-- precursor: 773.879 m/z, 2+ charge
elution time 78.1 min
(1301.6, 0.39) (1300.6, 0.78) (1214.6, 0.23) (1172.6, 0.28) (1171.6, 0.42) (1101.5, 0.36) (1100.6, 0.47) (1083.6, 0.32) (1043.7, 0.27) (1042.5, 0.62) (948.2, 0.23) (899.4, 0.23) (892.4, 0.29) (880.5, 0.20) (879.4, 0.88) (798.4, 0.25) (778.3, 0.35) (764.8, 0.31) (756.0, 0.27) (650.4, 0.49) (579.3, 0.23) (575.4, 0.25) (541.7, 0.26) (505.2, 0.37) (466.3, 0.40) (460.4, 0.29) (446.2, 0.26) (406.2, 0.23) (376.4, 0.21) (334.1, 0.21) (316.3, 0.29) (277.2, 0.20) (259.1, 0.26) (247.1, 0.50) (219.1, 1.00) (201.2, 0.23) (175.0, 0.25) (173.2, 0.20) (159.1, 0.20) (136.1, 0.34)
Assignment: VFEEYTQALYQR
Confidence: 0.99
Modified residues: none
Monoisotopic mass: 1545.7464 Da
Bonds covered: 9 of 11
Neutral mass: 1545.743 Da
Residues the ladder does not order: V1-F2, Y10-Q11
Explained peaks: {"175.0": "y1 +R", "466.3": "y3 +YQ", "579.3": "y4 +L", "650.4": "y5 +A", "778.3": "y6 +Q", "879.4": "y7 +T", "1042.5": "y8 +Y", "1171.6": "y9 +E", "1300.6": "y10 +E", "247.1": "b2 +VF", "505.2": "b4 +EE", "219.1": "a2", "764.8": "prec-H2O++", "136.1": "Imm-Y", "880.5": "y7 13C", "1043.7": "y8 13C", "1172.6": "y9 13C", "1301.6": "y10 13C"}

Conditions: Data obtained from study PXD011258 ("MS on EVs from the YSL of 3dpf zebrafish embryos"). This one is from Danio rerio. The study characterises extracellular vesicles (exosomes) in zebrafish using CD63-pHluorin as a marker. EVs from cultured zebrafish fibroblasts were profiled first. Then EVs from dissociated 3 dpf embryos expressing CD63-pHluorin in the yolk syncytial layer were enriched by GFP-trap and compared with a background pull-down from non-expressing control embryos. Experimental condition: material: extracellular vesicles. Digested with trypsin. The peptide ions were fragmented by HCD; the mass spectrometer was LTQ Orbitrap. Fragments were measured at unit resolution, so match them within 0.5 m/z.